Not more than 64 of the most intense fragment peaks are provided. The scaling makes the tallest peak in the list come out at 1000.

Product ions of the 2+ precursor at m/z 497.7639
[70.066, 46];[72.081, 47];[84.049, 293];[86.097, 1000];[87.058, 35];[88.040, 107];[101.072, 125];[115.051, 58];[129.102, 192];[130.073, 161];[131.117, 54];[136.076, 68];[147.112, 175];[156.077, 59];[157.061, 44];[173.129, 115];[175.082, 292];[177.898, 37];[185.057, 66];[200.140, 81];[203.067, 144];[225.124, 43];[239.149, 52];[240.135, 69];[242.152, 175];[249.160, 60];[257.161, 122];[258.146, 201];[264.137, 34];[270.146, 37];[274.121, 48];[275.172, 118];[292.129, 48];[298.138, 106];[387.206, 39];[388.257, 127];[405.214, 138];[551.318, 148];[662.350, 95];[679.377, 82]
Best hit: DSIQYLQK
P(correct): 0.99
Other possibilities: n/a
Modified residues: none; Elemental formula: C44H71N11O15; Calculated monoisotopic mass: 993.5131 Da; Precursor error: +0.1 ppm; Matched intensity: 66%; Cleavages seen: 6 of 7; Species: Streptococcus pneumoniae; Residues the ladder does not order: D1-S2
Peaks accounted for:
[70.066, 46] "unassigned";[72.081, 47] "unassigned";[84.049, 293] "unassigned";[86.097, 1000] "imm L/I";[87.058, 35] "unassigned";[88.040, 107] "a1";[101.072, 125] "imm Q";[115.051, 58] "unassigned";[129.102, 192] "y1-H2O";[130.073, 161] "unassigned";[131.117, 54] "unassigned";[136.076, 68] "imm Y";[147.112, 175] "y1";[156.077, 59] "unassigned";[157.061, 44] "unassigned";[173.129, 115] "unassigned";[175.082, 292] "unassigned";[177.898, 37] "unassigned";[185.057, 66] "b2-H2O";[200.140, 81] "unassigned";[203.067, 144] "b2";[225.124, 43] "unassigned";[239.149, 52] "unassigned";[240.135, 69] "unassigned";[242.152, 175] "internal IQ";[249.160, 60] "unassigned";[257.161, 122] "y2-H2O";[258.146, 201] "y2-NH3";[264.137, 34] "unassigned";[270.146, 37] "unassigned";[274.121, 48] "unassigned";[275.172, 118] "y2";[292.129, 48] "internal QY";[298.138, 106] "b3-H2O";[387.206, 39] "unassigned";[388.257, 127] "y3";[405.214, 138] "internal IQY";[551.318, 148] "y4";[662.350, 95] "y5-NH3";[679.377, 82] "y5"

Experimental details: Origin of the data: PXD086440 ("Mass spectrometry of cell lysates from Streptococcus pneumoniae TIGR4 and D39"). Species listed for the study: Streptococcus pneumoniae TIGR4 and Streptococcus pneumoniae D39. Experimental condition: strain: TIGR4; genotype: wild type; material: cell lysate; extract: size-exclusion fractions 4-5, >10 kDa, SDS-PAGE band. Enzyme: trypsin. Data were collected on Q Exactive HF.